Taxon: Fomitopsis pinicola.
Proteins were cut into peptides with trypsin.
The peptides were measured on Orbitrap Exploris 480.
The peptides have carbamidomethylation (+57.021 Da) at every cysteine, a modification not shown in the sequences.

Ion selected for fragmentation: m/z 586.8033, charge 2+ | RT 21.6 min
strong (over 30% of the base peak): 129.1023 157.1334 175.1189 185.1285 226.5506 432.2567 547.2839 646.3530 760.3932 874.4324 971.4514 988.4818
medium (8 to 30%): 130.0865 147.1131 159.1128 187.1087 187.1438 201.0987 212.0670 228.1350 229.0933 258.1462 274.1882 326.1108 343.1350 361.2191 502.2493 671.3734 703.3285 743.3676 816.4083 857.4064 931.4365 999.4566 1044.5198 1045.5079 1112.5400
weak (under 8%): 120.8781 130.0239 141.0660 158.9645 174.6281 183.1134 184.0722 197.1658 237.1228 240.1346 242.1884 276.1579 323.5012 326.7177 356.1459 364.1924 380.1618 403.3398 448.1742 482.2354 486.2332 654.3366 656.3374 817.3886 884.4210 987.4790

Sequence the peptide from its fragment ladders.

Given a precursor m/z of 586.8033 and a charge of 2+, the neutral mass equals 1171.592 Da.

y ions: C-terminus first, starting mass water plus a proton (19.018):
y1 175.1189: +156.1011 = R
y2 274.1882: +99.0693 = V
y3 361.2191: +87.0309 = S
y4 432.2567: +71.0376 = A
y5 547.2839: +115.0272 = D
y6 646.3530: +99.0691 = V
y7 760.3932: +114.0402 = N
y8 874.4324: +114.0392 = N
y9 988.4818: +114.0494 = N
End of the y ladder to MH+: 184.12 = maybe A + L/I; order not shown

Combined: [gap 184.12]NNNVDASVR. These steps give only the mass of each gap.

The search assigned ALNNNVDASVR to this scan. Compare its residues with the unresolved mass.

AL accounts for the 184.12 gap (calc. 184.121).
The whole peptide comes to 1171.595 Da, against 1171.592 measured.

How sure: 99%
Ion assignments: 157.1334 a2, 159.1128 int(SV-CO), 175.1189 y1, 185.1285 b2, 187.1087 int(SV), 201.0987 int(NN-CO), 228.1350 int(LN), 229.0933 int(NN), 240.1346 int(ASV-H2O), 258.1462 int(ASV), 274.1882 y2, 343.1350 int(NNN), 361.2191 y3, 432.2567 y4, 486.2332 y9-NH3++, 547.2839 y5, 646.3530 y6, 743.3676 y7-NH3, 760.3932 y7, 857.4064 y8-NH3, 874.4324 y8, 971.4514 y9-NH3, 988.4818 y9